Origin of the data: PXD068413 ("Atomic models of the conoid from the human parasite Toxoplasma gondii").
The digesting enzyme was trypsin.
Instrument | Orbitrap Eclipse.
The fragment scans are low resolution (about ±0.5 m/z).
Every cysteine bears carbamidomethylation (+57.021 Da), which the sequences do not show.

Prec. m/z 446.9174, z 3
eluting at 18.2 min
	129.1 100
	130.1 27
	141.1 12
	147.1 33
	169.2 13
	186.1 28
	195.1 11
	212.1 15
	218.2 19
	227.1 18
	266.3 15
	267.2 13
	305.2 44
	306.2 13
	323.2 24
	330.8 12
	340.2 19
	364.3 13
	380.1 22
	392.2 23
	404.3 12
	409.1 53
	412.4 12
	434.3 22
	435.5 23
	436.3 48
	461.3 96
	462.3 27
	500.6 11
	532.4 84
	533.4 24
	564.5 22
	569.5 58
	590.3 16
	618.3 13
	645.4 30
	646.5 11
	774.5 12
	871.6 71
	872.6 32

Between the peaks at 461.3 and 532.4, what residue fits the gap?
That is a gap of 71.1, so it matches alanine (A) (residue mass 71.0).

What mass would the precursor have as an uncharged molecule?
1337.730 Da, from (m/z − 1.00728) × 3.

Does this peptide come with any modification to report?
No, none to report.

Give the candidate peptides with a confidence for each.
NPAGKPELAGVSAK
Reliability: secure
Competing matches: none found

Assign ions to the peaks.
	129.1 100 y1-H2O+
	130.1 27 unassigned
	141.1 12 unassigned
	147.1 33 y1+
	169.2 13 unassigned
	186.1 28 unassigned
	195.1 11 b2-NH3+
	212.1 15 b2+
	218.2 19 y2+
	227.1 18 unassigned
	266.3 15 unassigned
	267.2 13 unassigned
	305.2 44 y3+
	306.2 13 unassigned
	323.2 24 b4-NH3+ or y7++
	330.8 12 unassigned
	340.2 19 b4+
	364.3 13 unassigned
	380.1 22 unassigned
	392.2 23 unassigned
	404.3 12 y4+
	409.1 53 y13+++
	412.4 12 unassigned
	434.3 22 unassigned
	435.5 23 unassigned
	436.3 48 y9++
	461.3 96 y5+
	462.3 27 y5+ iso1
	500.6 11 y10++
	532.4 84 y6+
	533.4 24 y6+ iso1
	564.5 22 y12++
	569.5 58 unassigned
	590.3 16 unassigned
	618.3 13 unassigned
	645.4 30 y7+
	646.5 11 y7+ iso1
	774.5 12 y8+
	871.6 71 y9+
	872.6 32 y9+ iso1